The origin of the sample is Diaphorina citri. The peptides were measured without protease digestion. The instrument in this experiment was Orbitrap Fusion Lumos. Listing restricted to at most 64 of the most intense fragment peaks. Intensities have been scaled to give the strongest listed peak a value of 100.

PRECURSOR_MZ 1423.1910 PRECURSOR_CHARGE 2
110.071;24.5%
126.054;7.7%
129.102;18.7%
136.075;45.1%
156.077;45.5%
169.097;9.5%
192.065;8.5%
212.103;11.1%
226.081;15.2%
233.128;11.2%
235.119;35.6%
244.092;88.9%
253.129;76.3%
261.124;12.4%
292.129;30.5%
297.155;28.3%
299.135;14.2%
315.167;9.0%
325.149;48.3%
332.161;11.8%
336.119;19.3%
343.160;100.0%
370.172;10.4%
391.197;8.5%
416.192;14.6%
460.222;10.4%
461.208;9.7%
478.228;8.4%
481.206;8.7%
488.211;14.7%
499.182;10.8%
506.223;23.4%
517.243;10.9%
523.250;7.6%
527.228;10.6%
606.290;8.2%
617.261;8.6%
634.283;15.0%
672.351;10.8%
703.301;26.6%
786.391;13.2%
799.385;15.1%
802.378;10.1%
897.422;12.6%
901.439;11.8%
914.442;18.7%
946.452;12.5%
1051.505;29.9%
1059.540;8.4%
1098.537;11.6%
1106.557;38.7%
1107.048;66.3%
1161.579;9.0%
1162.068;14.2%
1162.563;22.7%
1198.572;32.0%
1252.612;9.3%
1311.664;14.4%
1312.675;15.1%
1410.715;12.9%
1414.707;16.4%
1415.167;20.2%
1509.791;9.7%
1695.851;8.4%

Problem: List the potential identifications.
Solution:
#1 ENVYQPNSAFADVVIFHQNKQYPH - 99%

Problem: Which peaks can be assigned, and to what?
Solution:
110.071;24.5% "imm(H)"
126.054;7.7% "?"
129.102;18.7% "?"
136.075;45.1% "imm(Y)"
156.077;45.5% "y1"
169.097;9.5% "?"
192.065;8.5% "?"
212.103;11.1% "int. PN"
226.081;15.2% "b2-H2O"
233.128;11.2% "int. YP-CO"
235.119;35.6% "y2-H2O"
244.092;88.9% "b2"
253.129;76.3% "y2"
261.124;12.4% "int. YP"
292.129;30.5% "int. YQ"
297.155;28.3% "?"
299.135;14.2% "int. PNS"
315.167;9.0% "a3"
325.149;48.3% "b3-H2O"
332.161;11.8% "?"
336.119;19.3% "?"
343.160;100.0% "b3"
370.172;10.4% "int. PNSA"
391.197;8.5% "int. VYQ"
416.192;14.6% "y3"
460.222;10.4% "?"
461.208;9.7% "?"
478.228;8.4% "a4"
481.206;8.7% "?"
488.211;14.7% "b4-H2O"
499.182;10.8% "?"
506.223;23.4% "b4"
517.243;10.9% "int. PNSAF"
523.250;7.6% "?"
527.228;10.6% "y4-NH3"
606.290;8.2% "a5"
617.261;8.6% "b5-NH3"
634.283;15.0% "b5"
672.351;10.8% "y5"
703.301;26.6% "?"
786.391;13.2% "y6"
799.385;15.1% "?"
802.378;10.1% "?"
897.422;12.6% "y7-NH3"
901.439;11.8% "?"
914.442;18.7% "y7"
946.452;12.5% "?"
1051.505;29.9% "y8"
1059.540;8.4% "?"
1098.537;11.6% "?"
1106.557;38.7% "y19^2+"
1107.048;66.3% "?"
1161.579;9.0% "y20-H2O^2+"
1162.068;14.2% "y20-NH3^2+"
1162.563;22.7% "y20-NH3^2+ M+1"
1198.572;32.0% "y9"
1252.612;9.3% "?"
1311.664;14.4% "y10"
1312.675;15.1% "y10 M+1"
1410.715;12.9% "y11"
1414.707;16.4% "?"
1415.167;20.2% "?"
1509.791;9.7% "y12"
1695.851;8.4% "y14"

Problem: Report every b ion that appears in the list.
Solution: b2, b3, b4 and b5.